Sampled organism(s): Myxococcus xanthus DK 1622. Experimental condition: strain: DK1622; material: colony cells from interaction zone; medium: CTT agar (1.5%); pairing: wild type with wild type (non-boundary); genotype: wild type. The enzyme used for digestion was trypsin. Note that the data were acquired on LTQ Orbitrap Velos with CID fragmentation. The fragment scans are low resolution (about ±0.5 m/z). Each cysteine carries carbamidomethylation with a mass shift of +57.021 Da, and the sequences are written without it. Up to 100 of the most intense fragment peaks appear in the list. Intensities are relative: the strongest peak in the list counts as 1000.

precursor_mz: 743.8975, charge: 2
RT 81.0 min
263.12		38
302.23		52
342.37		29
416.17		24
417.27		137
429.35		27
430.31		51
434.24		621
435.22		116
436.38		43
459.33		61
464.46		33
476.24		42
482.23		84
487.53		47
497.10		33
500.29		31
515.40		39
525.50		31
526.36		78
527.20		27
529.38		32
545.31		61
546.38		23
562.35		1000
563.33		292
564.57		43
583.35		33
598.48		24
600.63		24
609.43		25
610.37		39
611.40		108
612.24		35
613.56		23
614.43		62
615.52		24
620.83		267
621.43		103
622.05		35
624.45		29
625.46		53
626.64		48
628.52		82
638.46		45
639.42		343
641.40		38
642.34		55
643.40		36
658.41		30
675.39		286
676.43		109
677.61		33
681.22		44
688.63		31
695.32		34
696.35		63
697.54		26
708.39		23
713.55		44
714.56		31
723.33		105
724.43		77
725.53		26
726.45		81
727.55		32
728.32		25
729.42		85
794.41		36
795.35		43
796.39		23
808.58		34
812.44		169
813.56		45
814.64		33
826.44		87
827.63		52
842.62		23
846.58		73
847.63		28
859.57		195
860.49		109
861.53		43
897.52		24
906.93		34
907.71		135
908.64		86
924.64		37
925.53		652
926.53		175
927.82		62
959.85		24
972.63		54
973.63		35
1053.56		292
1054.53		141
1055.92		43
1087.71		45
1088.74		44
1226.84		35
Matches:
- VDGQDLLALKPGFN, confident, 99%
PTMs: none; Elemental formula: C67H107N17O21; Calculated monoisotopic mass: 1485.7827 Da; Precursor error: -1.5 ppm; Bond coverage: 6 of 13; Species: Myxococcus xanthus; Precursor neutral mass: 1485.780 Da; Stretches of unproven order: V1-Q4, L7-A8, P11-N14
Peak assignments: 263.12: y2-NH3, 417.27: y4-NH3, 434.24: y4, 435.22: y4 isotope, 545.31: y5-NH3, 546.38: y5-NH3 isotope, 562.35: y5, 563.33: y5 isotope, 610.37: b6-H2O, 611.40: b6-NH3, 612.24: b6-NH3 isotope, 658.41: y6-NH3, 675.39: y6, 676.43: y6 isotope, 723.33: b7-H2O, 729.42: y7-NH3, 794.41: b8-H2O, 812.44: b8, 813.56: b8 isotope, 859.57: y8, 860.49: y8 isotope, 925.53: b9, 926.53: b9 isotope, 972.63: y9, 973.63: y9 isotope, 1053.56: b10, 1054.53: b10 isotope, 1087.71: y10